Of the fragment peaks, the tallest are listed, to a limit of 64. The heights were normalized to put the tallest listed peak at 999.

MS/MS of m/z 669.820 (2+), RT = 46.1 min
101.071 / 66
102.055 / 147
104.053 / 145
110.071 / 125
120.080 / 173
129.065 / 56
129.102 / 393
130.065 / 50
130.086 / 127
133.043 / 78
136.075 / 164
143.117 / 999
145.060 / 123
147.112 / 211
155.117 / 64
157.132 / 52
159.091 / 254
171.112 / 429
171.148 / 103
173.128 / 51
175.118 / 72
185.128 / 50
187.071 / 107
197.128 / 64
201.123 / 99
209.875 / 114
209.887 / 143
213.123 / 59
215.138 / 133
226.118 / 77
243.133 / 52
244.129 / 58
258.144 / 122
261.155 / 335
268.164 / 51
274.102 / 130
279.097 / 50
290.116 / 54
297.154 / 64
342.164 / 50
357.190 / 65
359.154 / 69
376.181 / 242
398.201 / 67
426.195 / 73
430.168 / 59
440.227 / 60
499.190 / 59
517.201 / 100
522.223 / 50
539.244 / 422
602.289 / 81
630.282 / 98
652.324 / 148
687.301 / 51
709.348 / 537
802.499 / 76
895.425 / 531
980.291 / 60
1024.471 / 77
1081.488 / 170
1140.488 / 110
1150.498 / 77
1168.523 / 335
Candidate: GLSGEWGIYDNK 0.99
Mods: none
Elemental formula: C60H87N15O20
Bonds covered: 10 of 11
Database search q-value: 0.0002
Protein match: Uncharacterized protein LOC116305772 (LOC116305772, A0A6P8J095)
Location: 172-183
Measured neutral mass: 1337.625 Da
Order taken from the database: G1-L2
Explained peaks: a2 (143.117), y6 (709.348), y7 (895.425), b2 (171.112), y4 (539.244), y1-H2O (129.102), y2 (261.155), y10 (1168.523), imm(W) (159.091), y3 (376.181), y1 (147.112), y9 (1081.488), imm(Y) (136.075), y5 (652.324), imm(E) (102.055), SGE internal (274.102), y1-NH3 (130.086), SG internal (145.060), b3 (258.144), GE internal (187.071), LS internal (201.123), b6 (630.282), a6 (602.289), y8 (1024.471), b5-H2O (426.195), y3-NH3 (359.154), WGI internal (357.190), b4-H2O (297.154), GEWG internal (430.168), y2-NH3 (244.129), b7 (687.301), LS-CO internal (173.128), YD internal (279.097), y4-NH3 (522.223)

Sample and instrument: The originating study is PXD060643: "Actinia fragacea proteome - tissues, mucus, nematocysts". Biological source: Actinia fragacea. Conditions of this sample: extract: SDT buffer protein extract, trypsin digest. The peptides result from digestion with trypsin. The data come from Q Exactive HF.